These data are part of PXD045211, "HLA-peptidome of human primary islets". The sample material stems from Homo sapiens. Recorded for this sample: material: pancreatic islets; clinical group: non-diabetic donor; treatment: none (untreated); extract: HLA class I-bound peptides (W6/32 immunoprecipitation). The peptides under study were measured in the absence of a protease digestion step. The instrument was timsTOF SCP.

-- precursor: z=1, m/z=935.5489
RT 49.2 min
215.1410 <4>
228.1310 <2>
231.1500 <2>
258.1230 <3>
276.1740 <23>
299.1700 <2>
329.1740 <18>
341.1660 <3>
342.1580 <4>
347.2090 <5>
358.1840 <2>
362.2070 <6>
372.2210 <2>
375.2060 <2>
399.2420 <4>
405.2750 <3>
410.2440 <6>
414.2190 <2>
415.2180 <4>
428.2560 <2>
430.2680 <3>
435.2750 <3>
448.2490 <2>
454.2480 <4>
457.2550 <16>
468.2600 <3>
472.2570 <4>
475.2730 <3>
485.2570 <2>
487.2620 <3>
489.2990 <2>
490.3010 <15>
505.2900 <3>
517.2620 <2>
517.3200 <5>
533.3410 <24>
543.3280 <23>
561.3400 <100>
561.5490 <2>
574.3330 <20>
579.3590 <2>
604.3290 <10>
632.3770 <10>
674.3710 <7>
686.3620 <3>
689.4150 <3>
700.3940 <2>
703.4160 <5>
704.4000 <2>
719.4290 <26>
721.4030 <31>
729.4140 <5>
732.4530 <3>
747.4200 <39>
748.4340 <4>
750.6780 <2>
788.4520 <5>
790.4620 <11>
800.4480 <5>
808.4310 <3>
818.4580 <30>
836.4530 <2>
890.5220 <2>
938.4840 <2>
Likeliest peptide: TIFKAWAV
Confidence in the match: 0.99
Modifications: none
Theoretical neutral mass: 934.5276 Da
Mass error: +14.9 ppm
Intensity explained: 71%
Source protein: Interferon regulatory factor 6 (IRF6, O14896)
Protein positions: 55-62
Species: Homo sapiens
Precursor neutral mass: 934.542 Da
Residues whose order the peaks leave open: T1-I2
Fragment ions:
561.34	b5
747.42	b6
721.40	y6
818.46	b7
719.43	a6
533.34	a5
543.33	b5-18
276.17	internal FK
574.33	y5
457.26	internal KAWA
490.30	b4
790.46	a7
362.21	b3
729.41	b6-18
800.45	b7-18
347.21	internal FKA
215.14	b2
748.43	b6 isotope
258.12	internal AW
375.21	y3